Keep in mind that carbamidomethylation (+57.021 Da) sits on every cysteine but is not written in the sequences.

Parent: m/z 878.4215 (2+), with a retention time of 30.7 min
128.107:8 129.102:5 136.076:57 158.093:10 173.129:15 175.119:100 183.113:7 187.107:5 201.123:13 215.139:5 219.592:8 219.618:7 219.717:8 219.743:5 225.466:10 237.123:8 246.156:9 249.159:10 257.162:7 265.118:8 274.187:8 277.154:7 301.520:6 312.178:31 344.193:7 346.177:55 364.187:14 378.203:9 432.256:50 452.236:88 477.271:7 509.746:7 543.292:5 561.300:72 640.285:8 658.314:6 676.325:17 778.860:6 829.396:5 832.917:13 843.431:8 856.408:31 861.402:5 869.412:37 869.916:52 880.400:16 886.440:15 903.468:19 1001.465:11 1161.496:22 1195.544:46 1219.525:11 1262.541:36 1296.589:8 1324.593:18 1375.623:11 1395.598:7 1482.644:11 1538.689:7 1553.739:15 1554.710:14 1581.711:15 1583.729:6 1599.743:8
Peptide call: VTYLTCDARDEASVR
Chance of being right: 0.99
Formula: C72H118N22O27S; Backbone bonds with an ion: 10 of 14; Neutral mass: 1754.828 Da; Stretches of unproven order: V1-T2, T5-C6, A8-R9, A12-S13
Peak annotations: y1 175.119; y2 274.187; y4 432.256; y5 561.300; y6 676.325; y8 903.468; y8++ 452.236; y9++ 509.746; y11++ 640.285; b2 201.123; b3 364.187; b4 477.271; b10 1195.544; b11 1324.593; b13 1482.644; b14 1581.711; y1-NH3 158.093; y2-NH3 257.162; y3-NH3 344.193; y5-H2O 543.292; y6-H2O 658.314; y8-NH3 886.440; y9-NH3 1001.465; y10-NH3 1161.496; y11-NH3 1262.541; y12-NH3 1375.623; y13-NH3 1538.689; b2-H2O 183.113; b3-H2O 346.177; a2 173.129; a11 1296.589; parent-H2O++ 869.412; parent-NH3++ 869.916; int SV 187.107; int LT 215.139; int TY-CO 237.123; int YL-CO 249.159; int TY 265.118; int YL 277.154; int TYL 378.203; imm. Y 136.076

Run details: This sample is of Streptomyces peucetius subsp. caesius origin. Proteins were digested with trypsin. Instrument = Q Exactive HF; fragmentation = HCD.